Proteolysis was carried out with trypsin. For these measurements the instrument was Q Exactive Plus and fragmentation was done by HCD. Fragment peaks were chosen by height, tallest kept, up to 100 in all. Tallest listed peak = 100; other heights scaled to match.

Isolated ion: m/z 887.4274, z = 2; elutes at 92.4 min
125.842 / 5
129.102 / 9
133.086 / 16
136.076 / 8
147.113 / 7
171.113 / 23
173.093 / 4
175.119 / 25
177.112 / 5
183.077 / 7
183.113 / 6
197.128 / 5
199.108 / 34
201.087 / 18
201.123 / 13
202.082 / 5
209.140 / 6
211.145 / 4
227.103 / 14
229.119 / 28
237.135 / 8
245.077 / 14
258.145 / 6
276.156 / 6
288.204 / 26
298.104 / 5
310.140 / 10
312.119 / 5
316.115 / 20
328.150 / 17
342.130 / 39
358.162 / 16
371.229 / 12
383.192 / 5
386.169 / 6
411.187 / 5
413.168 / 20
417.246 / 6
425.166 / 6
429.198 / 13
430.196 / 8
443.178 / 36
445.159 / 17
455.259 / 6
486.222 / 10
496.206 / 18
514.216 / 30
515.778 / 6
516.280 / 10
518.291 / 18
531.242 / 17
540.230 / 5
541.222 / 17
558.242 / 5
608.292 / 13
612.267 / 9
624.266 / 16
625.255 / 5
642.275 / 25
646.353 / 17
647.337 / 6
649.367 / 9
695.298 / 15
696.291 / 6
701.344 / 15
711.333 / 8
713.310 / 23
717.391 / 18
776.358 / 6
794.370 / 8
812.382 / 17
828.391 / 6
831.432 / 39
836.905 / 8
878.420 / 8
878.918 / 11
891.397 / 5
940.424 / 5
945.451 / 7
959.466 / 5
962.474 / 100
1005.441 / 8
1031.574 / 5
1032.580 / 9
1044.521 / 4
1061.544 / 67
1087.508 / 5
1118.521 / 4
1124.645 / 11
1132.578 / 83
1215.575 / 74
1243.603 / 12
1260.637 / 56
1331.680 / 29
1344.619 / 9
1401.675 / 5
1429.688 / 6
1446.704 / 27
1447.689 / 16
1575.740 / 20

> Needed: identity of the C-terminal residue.
Arginine, symbol R.

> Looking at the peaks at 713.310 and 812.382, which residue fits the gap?
The gap comes to 99.072. The residue that fits is valine (V), residue mass 99.068.

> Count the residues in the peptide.
16 residues in total.

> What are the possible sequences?
TPEDAQAVMNAQTEIR (0.99)

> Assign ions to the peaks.
171.113 -> a2 | 175.119 -> y1 | 199.108 -> b2 | 227.103 -> internal PE | 245.077 -> internal ED | 288.204 -> y2 | 298.104 -> internal EDA-H2O | 310.140 -> b3-H2O | 316.115 -> internal EDA | 328.150 -> b3 | 342.130 -> internal PED | 386.169 -> internal DAQA | 413.168 -> internal PEDA | 417.246 -> y3 | 425.166 -> b4-H2O | 430.196 -> internal AQTE | 443.178 -> b4 | 486.222 -> a5 | 496.206 -> b5-H2O | 514.216 -> b5 | 518.291 -> y4 | 541.222 -> internal PEDAQ | 612.267 -> internal PEDAQA | 624.266 -> b6-H2O | 642.275 -> b6 | 646.353 -> y5 | 695.298 -> b7-H2O | 696.291 -> b7-NH3 | 713.310 -> b7 | 717.391 -> y6 | 794.370 -> b8-H2O | 812.382 -> b8 | 828.391 -> y15-NH3(2+) | 831.432 -> y7 | 836.905 -> y15(2+) | 878.420 -> prec-H2O(2+) | 878.918 -> prec-NH3(2+) | 945.451 -> y8-NH3 | 962.474 -> y8 | 1044.521 -> y9-NH3 | 1061.544 -> y9 | 1132.578 -> y10 | 1243.603 -> y11-NH3 | 1260.637 -> y11 | 1331.680 -> y12 | 1429.688 -> y13-NH3 | 1446.704 -> y13 | 1575.740 -> y14
Likely interfering peptide: IDEAEPLNDEELEEK [z=2] - 147.113 -> y1 | 229.119 -> b2 | 276.156 -> y2 | 358.162 -> b3 | 429.198 -> b4 | 558.242 -> b5 | 891.397 -> y7 | 1005.441 -> y8 | 1118.521 -> y9 | 1215.575 -> y10 | 1344.619 -> y11